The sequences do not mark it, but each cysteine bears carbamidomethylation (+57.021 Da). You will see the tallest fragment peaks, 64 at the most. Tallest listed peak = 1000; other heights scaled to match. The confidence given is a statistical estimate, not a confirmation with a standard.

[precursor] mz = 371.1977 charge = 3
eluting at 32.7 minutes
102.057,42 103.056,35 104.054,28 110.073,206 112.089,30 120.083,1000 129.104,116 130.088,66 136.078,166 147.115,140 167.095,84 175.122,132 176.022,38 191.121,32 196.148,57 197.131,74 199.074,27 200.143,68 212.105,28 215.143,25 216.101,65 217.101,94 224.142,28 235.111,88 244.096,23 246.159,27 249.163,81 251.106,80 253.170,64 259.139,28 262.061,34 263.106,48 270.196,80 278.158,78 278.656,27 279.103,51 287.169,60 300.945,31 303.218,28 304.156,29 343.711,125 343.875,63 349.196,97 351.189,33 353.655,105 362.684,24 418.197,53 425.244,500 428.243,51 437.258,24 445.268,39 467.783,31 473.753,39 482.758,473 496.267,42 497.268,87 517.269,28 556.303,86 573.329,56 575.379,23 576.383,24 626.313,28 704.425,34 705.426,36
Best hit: FDYIQGGRR, 0.99
Molecular formula: C49H74N16O14
Theoretical neutral mass: 1110.5570 Da
Intensity explained: 55%
Bond coverage: 6 of 8
Species: Carnobacterium maltaromaticum
Observed mass: 1110.571 Da
Fragment assignments: 175.122 y1+; 445.268 y4+; 573.329 y5+; 287.169 y5++; 343.711 y6++; 425.244 y7++; 482.758 y8++; 263.106 b2+; 428.243 y4-NH3+; 556.303 y5-NH3+; 278.656 y5-NH3++; 473.753 y8-H2O++; 235.111 a2+; 251.106 DY-CO internal; 279.103 DY internal; 112.089 immonium R-NH3; 120.083 immonium F; 136.078 immonium Y

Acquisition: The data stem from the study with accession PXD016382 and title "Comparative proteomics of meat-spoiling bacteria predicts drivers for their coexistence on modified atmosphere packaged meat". Sample details: material: bacterial cells; medium: meat simulation medium; time: exponential growth phase. Enzymatic digestion was performed using trypsin. How were the spectra acquired? On Q Exactive HF-X, using HCD.